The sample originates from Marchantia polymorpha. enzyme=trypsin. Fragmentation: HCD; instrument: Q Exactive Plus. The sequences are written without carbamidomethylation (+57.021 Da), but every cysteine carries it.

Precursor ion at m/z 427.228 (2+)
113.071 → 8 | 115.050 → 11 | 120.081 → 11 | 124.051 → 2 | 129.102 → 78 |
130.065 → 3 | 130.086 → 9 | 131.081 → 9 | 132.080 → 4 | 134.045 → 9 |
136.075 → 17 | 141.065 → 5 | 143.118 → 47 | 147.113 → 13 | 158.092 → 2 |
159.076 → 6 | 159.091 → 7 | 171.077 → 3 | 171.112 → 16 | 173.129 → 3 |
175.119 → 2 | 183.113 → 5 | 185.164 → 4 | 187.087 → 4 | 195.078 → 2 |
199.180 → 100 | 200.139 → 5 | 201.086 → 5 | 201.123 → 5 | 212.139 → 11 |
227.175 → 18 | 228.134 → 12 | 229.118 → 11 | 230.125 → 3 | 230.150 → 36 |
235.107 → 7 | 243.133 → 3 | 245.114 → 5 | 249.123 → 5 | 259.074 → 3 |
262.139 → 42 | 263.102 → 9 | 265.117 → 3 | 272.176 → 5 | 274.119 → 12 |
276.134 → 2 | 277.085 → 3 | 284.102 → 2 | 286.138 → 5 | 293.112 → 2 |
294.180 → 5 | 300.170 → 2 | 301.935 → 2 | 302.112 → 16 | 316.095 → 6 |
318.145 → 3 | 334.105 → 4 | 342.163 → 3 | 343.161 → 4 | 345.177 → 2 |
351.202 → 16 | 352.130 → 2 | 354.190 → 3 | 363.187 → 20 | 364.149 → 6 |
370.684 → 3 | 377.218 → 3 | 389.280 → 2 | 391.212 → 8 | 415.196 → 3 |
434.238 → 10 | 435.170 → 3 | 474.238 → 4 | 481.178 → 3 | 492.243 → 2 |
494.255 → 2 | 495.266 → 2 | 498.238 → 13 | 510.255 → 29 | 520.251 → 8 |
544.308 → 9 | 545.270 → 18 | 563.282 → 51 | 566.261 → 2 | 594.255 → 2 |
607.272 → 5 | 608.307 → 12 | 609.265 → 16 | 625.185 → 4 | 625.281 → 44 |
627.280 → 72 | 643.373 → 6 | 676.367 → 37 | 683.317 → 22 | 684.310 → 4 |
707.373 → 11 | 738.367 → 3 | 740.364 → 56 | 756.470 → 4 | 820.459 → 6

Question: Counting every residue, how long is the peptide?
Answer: Residue count: 7.

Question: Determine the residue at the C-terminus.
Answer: It is lysine (K).

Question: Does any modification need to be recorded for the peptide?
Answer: Yes. The peptide carries the following: oxidation on M4.

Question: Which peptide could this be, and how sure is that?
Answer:
#1 LLEM[Oxidation]GFK: very high, 99%

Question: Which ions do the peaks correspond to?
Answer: F immonium 120.081 | y(1)-H2O 129.102 | y(1)-NH3 130.086 | y(1) 147.113 | a(2) 199.180 | b(2) 227.175 | y(2) 294.180 | internal EM[Oxidation]G-H2O 316.095 | internal EM[Oxidation]G 334.105 | y(3) 351.202 | internal M[Oxidation]GF 352.130 | y(6)^2 370.684 | y(4)-CH4SO 434.238 | internal EM[Oxidation]GF 481.178 | y(4) 498.238 | y(5)-CH4SO 563.282 | y(5)-H2O 609.265 | y(5) 627.280 | y(6)-CH4SO 676.367 | y(6) 740.364

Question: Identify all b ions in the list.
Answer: b2.

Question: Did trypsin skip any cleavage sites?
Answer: No site was missed.

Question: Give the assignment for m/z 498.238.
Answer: The peak at m/z 498.238 is the ion y(4), which here means the last 4 residues (MGFK), charge 1+.